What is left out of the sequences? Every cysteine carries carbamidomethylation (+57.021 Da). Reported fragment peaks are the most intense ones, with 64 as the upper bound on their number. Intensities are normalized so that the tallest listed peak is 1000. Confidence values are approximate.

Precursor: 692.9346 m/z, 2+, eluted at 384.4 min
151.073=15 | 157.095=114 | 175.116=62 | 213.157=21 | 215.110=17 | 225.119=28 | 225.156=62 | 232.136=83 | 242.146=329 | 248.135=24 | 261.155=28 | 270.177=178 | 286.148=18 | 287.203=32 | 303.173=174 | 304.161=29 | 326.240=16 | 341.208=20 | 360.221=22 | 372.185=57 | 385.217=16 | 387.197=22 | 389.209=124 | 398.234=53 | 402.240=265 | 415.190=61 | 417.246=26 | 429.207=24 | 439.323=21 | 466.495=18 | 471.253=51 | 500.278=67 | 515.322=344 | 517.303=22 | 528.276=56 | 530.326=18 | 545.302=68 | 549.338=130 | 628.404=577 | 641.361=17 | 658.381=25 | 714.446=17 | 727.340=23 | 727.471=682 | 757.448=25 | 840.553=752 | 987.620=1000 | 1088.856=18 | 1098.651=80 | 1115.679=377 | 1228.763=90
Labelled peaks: 175.12 y1 +R | 232.14 y2 +G | 303.17 y3 +A | 402.24 y4 +V | 515.32 y5 +L | 628.40 y6 +L | 727.47 y7 +V | 840.55 y8 +L | 987.62 y9 +F | 1115.68 y10 +Q | 1228.76 y11 +L | 157.10 b2 +GV | 270.18 b3 +L | 398.23 b4 +Q | 545.30 b5 +F | 658.38 b6 +L | 757.45 b7 +V | 215.11 y2-NH3 | 286.15 y3-NH3 | 385.22 y4-NH3 | 1098.65 y10-NH3 | 528.28 b5-NH3 | 641.36 b6-NH3 | 517.30 a5 | 213.16 int VL | 242.15 int LQ | 261.16 int FL | 326.24 int LVL | 360.22 int FLV | 389.21 int LQF | 439.32 int LVLL
Best candidate: GVLQFLVLLVAGR [firm]
PTMs: none; Calculated mass: 1383.8602 Da; Mass error: -4.0 ppm; Intensity explained: 88%; Backbone bonds with an ion: 11 of 12; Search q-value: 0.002; Source protein: Collagen alpha-3(VI) chain (COL6A3, P12111); Residues: 939-951; Taxon: Homo sapiens; Observed mass: 1383.855 Da

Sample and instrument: Sample origin: Homo sapiens. Experimental condition: strain: adipose tissue-derived mesenchymal stem cells (passage 4); material: small extracellular vesicles from culture supernatant; treatment: interferon gamma pre-conditioning; medium: serum-free advanced DMEM with GlutaMAX; time: 48 h conditioning; extract: ultracentrifugation-enriched small extracellular vesicles, tryptic digest. The peptides result from digestion with trypsin. What were the spectra measured on? Q Exactive HF.